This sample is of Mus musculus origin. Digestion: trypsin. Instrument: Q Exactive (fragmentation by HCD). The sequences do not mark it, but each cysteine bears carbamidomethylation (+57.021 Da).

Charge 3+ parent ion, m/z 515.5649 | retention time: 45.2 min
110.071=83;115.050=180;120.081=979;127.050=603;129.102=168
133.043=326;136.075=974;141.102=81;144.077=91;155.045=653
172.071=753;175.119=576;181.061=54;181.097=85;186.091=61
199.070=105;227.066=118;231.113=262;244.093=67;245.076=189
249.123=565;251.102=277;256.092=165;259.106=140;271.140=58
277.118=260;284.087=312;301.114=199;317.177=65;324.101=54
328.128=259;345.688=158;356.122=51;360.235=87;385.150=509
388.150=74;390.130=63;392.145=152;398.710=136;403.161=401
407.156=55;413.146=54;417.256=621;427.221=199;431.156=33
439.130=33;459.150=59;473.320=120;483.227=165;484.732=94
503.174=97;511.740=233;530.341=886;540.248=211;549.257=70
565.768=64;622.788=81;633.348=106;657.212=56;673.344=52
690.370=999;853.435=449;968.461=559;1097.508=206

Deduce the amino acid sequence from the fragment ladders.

The neutral mass of the precursor (m/z 515.5649, 3+) is 1543.673 Da.

Beginning at water plus a proton (19.018), read the y ions from the C-terminus:
y1 175.119: +156.101 = R
y? 417.256: +242.137 = a gap that could be E + L/I, or K + N
y? 530.341: +113.085 = L/I
y? 690.370: +160.029 = C(+57.02)
y? 853.435: +163.065 = Y
y? 968.461: +115.026 = D
y? 1097.508: +129.047 = E
Last y ion to MH+: 447.17 = residues left unassigned

From the N-terminus, the b series, with one proton (1.007) as its origin:
b2 172.071: +171.064 = a gap that could be G + N
b3 301.114: +129.043 = E

Joining the ladders at b 301.114 and y 1097.508: 147.07 = F

Sequence with mass gaps: {171.064}EFEDYCL{242.137}R. L stands for leucine or isoleucine, which have the same mass.

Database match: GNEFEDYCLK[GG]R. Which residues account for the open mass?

GN weighs 171.064, for the gap of 171.064.
K[GG] weighs 242.138, for the gap of 242.137.
Peptide mass: 1543.673 Da (calculated).

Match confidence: 0.99
Fragment matches: 120.081 [F immonium], 133.043 [C(cam) immonium], 136.075 [Y immonium], 144.077 [a2], 155.045 [b2-NH3], 172.071 [b2], 175.119 [y1], 227.066 [internal ED-H2O], 244.093 [internal NE], 245.076 [internal ED], 249.123 [internal EF-CO], 259.106 [internal EF-H2O], 277.118 [internal EF], 284.087 [b3-NH3], 301.114 [b3], 324.101 [internal YC], 345.688 [y4^2], 392.145 [internal FED], 417.256 [y2], 427.221 [y5^2], 431.156 [b4-NH3], 439.130 [internal DYC], 484.732 [y6^2], 530.341 [y3], 540.248 [y7-H2O^2], 549.257 [y7^2], 622.788 [y8^2], 673.344 [y4-NH3], 690.370 [y4], 853.435 [y5], 968.461 [y6], 1097.508 [y7]